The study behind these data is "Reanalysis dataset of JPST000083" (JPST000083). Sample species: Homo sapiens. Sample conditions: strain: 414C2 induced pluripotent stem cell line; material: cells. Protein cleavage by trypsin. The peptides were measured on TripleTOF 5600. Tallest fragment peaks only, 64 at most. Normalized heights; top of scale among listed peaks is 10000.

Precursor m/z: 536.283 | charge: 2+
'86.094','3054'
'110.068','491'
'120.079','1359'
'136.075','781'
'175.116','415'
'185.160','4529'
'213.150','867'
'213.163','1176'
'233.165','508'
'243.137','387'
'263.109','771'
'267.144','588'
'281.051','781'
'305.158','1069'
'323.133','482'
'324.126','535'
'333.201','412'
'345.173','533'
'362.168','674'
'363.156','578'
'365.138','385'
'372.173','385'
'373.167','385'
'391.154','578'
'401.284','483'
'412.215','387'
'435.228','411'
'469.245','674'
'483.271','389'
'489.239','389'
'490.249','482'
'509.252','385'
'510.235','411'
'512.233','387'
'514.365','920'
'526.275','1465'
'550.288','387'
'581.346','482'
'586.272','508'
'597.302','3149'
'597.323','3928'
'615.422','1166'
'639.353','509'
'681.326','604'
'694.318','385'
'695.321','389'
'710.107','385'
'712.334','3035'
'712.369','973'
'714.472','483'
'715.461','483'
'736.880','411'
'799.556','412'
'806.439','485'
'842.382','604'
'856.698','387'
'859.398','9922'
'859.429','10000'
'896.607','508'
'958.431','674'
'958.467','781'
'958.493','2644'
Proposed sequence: IVFDAGFFR (almost certain, 99%)
PTMs: none; Elemental formula: C53H74N12O12; Matched intensity: 48%; Bond coverage: 7 of 8; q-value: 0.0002
Identified fragments: 86.094 imm(L/I), 120.079 imm(F), 175.116 y1, 185.160 a2, 213.163 b2, 305.158 y2-NH3, 362.168 VFD internal, 391.154 FDAG internal, 469.245 y3, 509.252 y4-NH3, 526.275 y4, 597.323 y5, 694.318 y6-H2O, 695.321 y6-NH3, 712.334 y6, 842.382 y7-NH3, 859.398 y7, 958.467 y8